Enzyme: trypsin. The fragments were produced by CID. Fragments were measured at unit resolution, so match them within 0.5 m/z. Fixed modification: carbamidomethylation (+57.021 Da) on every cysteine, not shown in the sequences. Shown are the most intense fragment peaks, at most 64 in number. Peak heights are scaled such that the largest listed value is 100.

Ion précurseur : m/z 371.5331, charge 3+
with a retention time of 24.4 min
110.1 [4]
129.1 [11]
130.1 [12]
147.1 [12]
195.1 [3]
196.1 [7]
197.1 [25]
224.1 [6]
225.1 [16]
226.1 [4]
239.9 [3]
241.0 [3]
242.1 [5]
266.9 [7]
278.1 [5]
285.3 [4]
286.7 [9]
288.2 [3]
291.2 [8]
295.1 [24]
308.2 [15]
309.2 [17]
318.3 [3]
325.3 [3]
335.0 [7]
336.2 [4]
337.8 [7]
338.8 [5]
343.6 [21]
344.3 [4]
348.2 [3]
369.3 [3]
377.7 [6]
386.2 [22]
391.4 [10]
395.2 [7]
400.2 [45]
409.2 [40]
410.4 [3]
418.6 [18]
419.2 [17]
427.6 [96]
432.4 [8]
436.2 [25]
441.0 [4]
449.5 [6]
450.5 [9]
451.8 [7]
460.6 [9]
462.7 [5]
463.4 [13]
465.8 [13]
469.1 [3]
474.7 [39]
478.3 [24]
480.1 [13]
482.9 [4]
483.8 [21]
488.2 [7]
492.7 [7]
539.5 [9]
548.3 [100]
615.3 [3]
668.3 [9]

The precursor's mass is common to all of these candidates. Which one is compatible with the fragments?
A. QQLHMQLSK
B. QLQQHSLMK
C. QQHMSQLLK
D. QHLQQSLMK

Option B, QLQQHSLMK.

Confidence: 99%
Peaks accounted for: [(110.1, "imm H"), (129.1, "y1-H2O"), (130.1, "y1-NH3"), (147.1, "y1"), (224.1, "b2-H2O"), (225.1, "b2-NH3"), (239.9, "y4²⁺"), (242.1, "b2"), (278.1, "y2"), (308.2, "y5²⁺"), (309.2, "b5-H2O²⁺"), (318.3, "b5²⁺"), (391.4, "y3"), (409.2, "b7-H2O²⁺"), (418.6, "b7²⁺"), (436.2, "y7²⁺"), (474.7, "b8-H2O²⁺"), (478.3, "y4"), (483.8, "b8²⁺ or y8-H2O²⁺"), (615.3, "y5")]